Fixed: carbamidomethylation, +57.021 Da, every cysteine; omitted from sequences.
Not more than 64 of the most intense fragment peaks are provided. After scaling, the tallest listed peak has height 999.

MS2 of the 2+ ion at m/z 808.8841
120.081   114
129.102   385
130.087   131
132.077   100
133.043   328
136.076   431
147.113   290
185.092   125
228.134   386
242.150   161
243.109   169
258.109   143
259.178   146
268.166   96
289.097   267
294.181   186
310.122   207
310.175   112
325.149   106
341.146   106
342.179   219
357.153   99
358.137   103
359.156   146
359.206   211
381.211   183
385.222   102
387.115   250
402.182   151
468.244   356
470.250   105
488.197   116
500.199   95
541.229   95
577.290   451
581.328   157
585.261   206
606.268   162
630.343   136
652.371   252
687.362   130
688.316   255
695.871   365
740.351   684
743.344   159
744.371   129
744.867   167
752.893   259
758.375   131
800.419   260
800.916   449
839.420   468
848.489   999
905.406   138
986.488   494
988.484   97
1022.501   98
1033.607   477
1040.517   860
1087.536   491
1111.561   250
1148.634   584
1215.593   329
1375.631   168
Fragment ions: y1-H2O = 129.102, y1-NH3 = 130.087, y1 = 147.113, b3-H2O = 258.109, b4-H2O = 359.156, y3 = 385.222, b5-H2O = 488.197, y6 = 743.344, y7-NH3 = 839.420, y9-H2O = 1022.501, y9 = 1040.517, y10 = 1111.561
Putative IDs:
* SSTTEAPSLGWDTHK | 90%
Mods: none | Calculated monoisotopic mass: 1615.7478 Da | Precursor mass error: +3.6 ppm | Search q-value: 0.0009 | From protein: coproporphyrinogen oxidase (CPX1, D7FL60) | Residues: 47-61 | Organism: Ectocarpus siliculosus | Stretches of unproven order: S1-E5, P7-L9, G10-D12, T13-H14

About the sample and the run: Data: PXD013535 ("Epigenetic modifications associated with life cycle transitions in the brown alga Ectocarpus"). Sample origin: Ectocarpus siliculosus. The proteins were cleaved with trypsin. Measured on Q Exactive HF-X (HCD).